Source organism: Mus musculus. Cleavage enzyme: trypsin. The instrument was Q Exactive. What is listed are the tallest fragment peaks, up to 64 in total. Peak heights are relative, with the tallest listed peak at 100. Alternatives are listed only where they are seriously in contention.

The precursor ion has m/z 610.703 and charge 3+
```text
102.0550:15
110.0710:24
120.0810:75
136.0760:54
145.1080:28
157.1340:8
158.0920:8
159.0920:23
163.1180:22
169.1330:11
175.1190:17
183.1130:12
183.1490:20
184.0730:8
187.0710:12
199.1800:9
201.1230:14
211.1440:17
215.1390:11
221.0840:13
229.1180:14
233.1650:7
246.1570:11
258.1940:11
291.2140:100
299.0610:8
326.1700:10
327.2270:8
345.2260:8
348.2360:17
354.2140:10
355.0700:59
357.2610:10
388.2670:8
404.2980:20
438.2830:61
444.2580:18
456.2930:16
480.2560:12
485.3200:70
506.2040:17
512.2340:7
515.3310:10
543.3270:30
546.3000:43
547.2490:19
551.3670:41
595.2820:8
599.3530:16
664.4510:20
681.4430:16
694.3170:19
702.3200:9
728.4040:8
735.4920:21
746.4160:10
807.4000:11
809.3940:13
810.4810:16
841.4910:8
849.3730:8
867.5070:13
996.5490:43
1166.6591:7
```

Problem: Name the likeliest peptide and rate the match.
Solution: {"[iTRAQ4plex]-VLQPVEGEVAILFK[iTRAQ4plex]": "99%"}

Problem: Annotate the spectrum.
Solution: 102.0550: immonium E, 120.0810: immonium F, 145.1080: cleaved tag, 291.2140: y1, 326.1700: int PVE, 357.2610: b2, 438.2830: y2, 485.3200: b3, 512.2340: int PVEGE, 551.3670: y3, 664.4510: y4, 681.4430: b5, 735.4920: y5, 810.4810: b6, 867.5070: b7, 996.5490: b8, 1166.6591: b10